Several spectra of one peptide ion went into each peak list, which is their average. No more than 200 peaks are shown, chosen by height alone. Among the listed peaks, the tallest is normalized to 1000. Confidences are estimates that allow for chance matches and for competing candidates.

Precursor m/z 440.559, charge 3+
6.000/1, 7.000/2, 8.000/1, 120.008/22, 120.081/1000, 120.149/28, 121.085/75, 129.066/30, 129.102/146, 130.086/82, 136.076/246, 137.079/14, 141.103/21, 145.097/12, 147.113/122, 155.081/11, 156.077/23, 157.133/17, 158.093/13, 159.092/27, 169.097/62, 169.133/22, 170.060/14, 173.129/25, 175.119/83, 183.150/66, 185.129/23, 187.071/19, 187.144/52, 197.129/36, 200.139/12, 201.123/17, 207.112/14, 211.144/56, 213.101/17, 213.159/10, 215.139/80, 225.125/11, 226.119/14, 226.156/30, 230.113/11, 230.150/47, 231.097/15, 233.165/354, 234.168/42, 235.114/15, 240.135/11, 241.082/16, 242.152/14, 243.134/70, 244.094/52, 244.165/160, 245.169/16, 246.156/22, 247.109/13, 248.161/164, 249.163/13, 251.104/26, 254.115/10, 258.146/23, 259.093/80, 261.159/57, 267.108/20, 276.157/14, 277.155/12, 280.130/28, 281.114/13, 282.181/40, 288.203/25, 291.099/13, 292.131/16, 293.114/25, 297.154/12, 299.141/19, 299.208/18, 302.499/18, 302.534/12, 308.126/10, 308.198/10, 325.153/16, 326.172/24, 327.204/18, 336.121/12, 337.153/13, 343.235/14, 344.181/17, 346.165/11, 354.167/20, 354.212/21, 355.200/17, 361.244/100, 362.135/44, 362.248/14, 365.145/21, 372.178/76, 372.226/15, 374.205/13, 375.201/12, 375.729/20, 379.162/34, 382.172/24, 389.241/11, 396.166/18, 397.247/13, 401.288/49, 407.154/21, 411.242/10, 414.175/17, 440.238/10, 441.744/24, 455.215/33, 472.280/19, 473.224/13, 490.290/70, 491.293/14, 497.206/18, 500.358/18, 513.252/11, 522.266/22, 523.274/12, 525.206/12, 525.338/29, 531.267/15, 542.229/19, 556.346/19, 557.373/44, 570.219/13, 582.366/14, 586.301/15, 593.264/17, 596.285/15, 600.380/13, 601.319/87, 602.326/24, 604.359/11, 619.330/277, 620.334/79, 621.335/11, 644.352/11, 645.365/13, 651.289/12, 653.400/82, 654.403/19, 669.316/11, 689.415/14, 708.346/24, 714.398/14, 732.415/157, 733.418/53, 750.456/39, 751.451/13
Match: AGDYYPPALQPK
Est. probability: 0.99
Also possible: none
Mods: none
Share of listed intensity explained: 20%
Cleavages seen: 9 of 11
Order not shown by the fragments: A1-G2, A8-L9
Ions assigned:
129.066: b2
129.102: y1-H2O
130.086: y1-NH3
136.076: immonium Y
137.079: immonium Y iso1
147.113: y1
226.156: y2-H2O
244.094: b3
244.165: y2
245.169: y2 iso1
327.204: y6++
354.212: y3-H2O
355.200: y3-NH3
372.226: y3
375.729: y7++
379.162: a4
407.154: b4
542.229: a5
556.346: y5
570.219: b5
653.400: y6
654.403: y6 iso1
750.456: y7
751.451: y7 iso1

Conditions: The sample derives from Escherichia coli. Peptides were fragmented with HCD.